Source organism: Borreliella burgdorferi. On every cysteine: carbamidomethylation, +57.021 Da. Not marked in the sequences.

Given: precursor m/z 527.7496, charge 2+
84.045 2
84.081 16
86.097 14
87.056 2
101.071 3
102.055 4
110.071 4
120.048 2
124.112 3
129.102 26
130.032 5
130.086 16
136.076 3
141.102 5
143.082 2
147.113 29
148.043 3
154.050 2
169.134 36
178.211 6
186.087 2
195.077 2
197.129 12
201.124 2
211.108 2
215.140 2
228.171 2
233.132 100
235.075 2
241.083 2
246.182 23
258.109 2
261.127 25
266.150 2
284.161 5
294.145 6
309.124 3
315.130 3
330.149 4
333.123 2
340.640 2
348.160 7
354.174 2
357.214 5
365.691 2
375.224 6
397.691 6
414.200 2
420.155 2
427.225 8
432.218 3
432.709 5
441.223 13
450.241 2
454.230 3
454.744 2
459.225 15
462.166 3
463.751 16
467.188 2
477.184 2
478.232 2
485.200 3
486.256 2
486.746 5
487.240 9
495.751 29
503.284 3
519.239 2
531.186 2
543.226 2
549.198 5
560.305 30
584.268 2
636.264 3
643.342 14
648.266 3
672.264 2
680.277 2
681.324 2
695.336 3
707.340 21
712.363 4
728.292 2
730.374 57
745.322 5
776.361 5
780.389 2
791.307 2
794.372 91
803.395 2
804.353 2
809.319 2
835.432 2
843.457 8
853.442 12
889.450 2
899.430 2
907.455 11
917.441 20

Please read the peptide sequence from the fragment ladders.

Given a precursor m/z of 527.7496 and a charge of 2+, the neutral mass equals 1053.485 Da.

The y series is read from the C-terminus and starts from water plus a proton (19.018):
y1 147.113: +128.095 = K
y2 246.182: +99.069 = V
y3 375.224: +129.042 = E
y4 503.284: +128.060 = Q
y5 560.305: +57.021 = G
y6 707.340: +147.035 = M(+15.99)
y7 794.372: +87.032 = S
y8 907.455: +113.083 = L/I
Last y ion to whole peptide (MH+): 147.04 = M(+15.99)

The b series goes from the N-terminus, and its starting value is a proton (1.007):
b2 261.127: +260.120 = a gap, perhaps L/I + M(+15.99), or P + Y
b3 348.160: +87.033 = S
b 680.277: +332.117 = a gap that this step does not resolve
b 809.319: +129.042 = E
Remainder from the last b ion to MH+ minus water: 227.16 = a gap, perhaps K + V

M[Oxidation]LSM[Oxidation]GQEVK is the matched peptide, and its calculated mass is 1053.483 Da. The steps do not tell L from I, so the letters chosen there are not shown by the ladders.

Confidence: firm, 99%
Fragment annotation: a_2+ 233.132, y_7+ 794.372, y_7-CH4SO+ 730.374, y_5+ 560.305, precursor-CH4SO++ 495.751, y_1+ 147.113, y_1-H2O+ 129.102, b_2+ 261.127, y_2+ 246.182, y_6+ 707.340, imm(K-NH3) 84.081, y_1-NH3+ 130.086, y_6-CH4SO+ 643.342, imm(L/I) 86.097, b_2-CH4SO+ 197.129, y_8+ 907.455, y_8-CH4SO+ 843.457, b_3+ 348.160, y_3+ 375.224, y_7++ 397.691, y_3-H2O+ 357.214, b_3-CH4SO+ 284.161, y_7-H2O+ 776.361, b_7-CH4SO+ 745.322, imm(E) 102.055, b_3-H2O+ 330.149, y_4+ 503.284, int(M[Oxidation]GQE) 462.166, y_8++ 454.230, imm(Q) 101.071, int(GQE) 315.130, int(GQEV) 414.200, b_7+ 809.319, int(SM[Oxidation]) 235.075, int(GQ) 186.087, y_7-CH4SO++ 365.691, precursor-NH3++ 519.239, y_4-NH3+ 486.256, b_7-H2O+ 791.307, b_6+ 680.277, imm(E-H2O) 84.045, int(LS) 201.124, a_1+ 120.048, int(QE) 258.109, int(SM[Oxidation]GQ) 420.155, y_6++ 354.174, int(M[Oxidation]GQ) 333.123, y_2-H2O+ 228.171, y_8-H2O+ 889.450, b_4-H2O+ 477.184